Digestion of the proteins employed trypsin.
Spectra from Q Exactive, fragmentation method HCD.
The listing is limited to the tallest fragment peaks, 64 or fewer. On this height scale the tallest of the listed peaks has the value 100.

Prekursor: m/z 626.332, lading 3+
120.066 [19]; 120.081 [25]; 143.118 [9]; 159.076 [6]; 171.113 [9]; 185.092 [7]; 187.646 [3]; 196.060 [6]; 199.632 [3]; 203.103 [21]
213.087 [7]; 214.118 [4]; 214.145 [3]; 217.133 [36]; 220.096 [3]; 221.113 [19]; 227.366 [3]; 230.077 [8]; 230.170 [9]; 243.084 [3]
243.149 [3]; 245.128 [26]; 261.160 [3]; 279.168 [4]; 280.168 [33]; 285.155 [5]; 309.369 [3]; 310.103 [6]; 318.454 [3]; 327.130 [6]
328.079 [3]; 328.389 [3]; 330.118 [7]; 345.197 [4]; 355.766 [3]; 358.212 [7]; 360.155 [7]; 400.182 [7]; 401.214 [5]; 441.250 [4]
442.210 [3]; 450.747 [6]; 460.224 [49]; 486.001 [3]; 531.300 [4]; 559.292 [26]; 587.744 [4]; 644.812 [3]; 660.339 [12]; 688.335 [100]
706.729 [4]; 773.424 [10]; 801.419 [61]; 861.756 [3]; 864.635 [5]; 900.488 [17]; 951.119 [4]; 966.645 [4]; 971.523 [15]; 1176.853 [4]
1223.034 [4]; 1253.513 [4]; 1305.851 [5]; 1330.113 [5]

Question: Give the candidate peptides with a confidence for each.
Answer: (tmt)-DDVELVAVNDPFITT
ID confidence: 99%

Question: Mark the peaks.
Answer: 688.335 = b4, 801.419 = b5, 460.224 = b2, 217.133 = int PF-CO, 559.292 = b3, 245.128 = int PF, 120.081 = Imm-F, 203.103 = y2-H2O, 221.113 = y2, 120.066 = y1, 900.488 = b6, 971.523 = b7, 660.339 = a4, 773.424 = a5, 143.118 = int VA-CO, 230.170 = intact tag, 171.113 = int VA, 230.077 = int ND, 185.092 = int DP-CO, 213.087 = int DP, 360.155 = int DPF, 400.182 = int AVND, 358.212 = int PFI, 327.130 = int NDP, 285.155 = int AVN, 531.300 = a3, 214.118 = int VN, 345.197 = b1, 442.210 = b2-H2O, 261.160 = int FI

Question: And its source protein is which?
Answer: Glyceraldehyde-3-phosphate dehydrogenase, cytosolic (GAPC1, P34922, Pisum sativum), residues 27 to 41 (shared; other genes: 4).